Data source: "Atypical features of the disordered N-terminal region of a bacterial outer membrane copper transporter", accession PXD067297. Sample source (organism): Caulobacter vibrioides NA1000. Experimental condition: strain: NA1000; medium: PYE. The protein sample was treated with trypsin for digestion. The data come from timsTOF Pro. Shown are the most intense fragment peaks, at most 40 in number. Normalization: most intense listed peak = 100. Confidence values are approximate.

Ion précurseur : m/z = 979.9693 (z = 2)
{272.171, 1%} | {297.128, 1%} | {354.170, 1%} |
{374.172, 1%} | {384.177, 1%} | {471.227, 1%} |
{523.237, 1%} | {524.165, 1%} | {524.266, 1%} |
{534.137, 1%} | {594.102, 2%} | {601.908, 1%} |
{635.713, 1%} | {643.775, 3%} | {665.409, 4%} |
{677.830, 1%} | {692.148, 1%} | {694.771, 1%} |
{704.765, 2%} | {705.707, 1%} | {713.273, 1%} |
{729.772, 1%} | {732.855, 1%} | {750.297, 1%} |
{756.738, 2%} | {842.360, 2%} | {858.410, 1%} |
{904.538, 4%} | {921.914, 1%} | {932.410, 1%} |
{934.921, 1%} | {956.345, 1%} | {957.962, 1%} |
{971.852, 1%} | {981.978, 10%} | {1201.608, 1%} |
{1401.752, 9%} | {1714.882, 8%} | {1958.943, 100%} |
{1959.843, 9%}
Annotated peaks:
272.171,y2
665.409,y6
904.538,y9
956.345,b9
1401.752,y14
1714.882,y17
1958.943,precursor
Suggested sequence: [Acetyl]-SDPTDPADDVPAAPAPKPR
Confidence: very likely, 90%
Mods: acetylation on the N-terminus
Precursor mass error: -7.2 ppm
Share of listed intensity explained: 68%
Protein's organism: Caulobacter vibrioides
Order taken from the database: S1-D2, P3-D5, P6-D9, P11-A13, P14-K17, P18-R19